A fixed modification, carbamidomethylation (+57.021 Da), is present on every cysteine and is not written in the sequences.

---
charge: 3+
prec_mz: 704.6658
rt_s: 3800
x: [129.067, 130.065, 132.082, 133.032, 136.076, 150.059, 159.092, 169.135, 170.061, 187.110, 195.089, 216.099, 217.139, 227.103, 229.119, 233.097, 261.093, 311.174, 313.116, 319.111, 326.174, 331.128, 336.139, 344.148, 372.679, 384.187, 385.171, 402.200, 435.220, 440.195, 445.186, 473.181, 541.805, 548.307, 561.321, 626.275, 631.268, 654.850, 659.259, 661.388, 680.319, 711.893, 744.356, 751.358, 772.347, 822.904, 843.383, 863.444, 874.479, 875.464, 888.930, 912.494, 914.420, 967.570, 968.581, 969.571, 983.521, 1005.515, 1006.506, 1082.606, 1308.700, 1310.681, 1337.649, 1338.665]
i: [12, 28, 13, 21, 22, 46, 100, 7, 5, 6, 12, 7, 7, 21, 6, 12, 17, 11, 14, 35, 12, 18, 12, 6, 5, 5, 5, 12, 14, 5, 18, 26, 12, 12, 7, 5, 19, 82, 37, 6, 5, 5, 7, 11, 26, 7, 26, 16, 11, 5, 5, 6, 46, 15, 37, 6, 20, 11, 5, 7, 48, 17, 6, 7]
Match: YDGHWIAAPVNIHSTNWM [90%]
Mods: none | Error: +3.4 ppm | Cleavages seen: 7 of 17 | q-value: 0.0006 | From protein: Probable sugar-binding periplasmic protein (BruAb2_0537, O06875) | Organism: Brucella abortus | Specificity: one end was not made by the enzyme
Ions assigned:
ion	m/z
immonium Y	136.076
y1	150.059
immonium W	159.092
PVN internal	311.174
y2	336.139
a4	445.186
b4	473.181
PVNIH internal	561.321
a5	631.268
b5	659.259
b6	772.347
b15-18(2+)	822.904
b7	843.383
b16(2+)	888.930
b8	914.420

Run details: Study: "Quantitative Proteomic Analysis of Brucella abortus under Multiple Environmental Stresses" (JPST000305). This one is from Brucella abortus. Sample details: strain: 104-M; material: cells. The peptides result from digestion with trypsin. Which instrument? Q Exactive.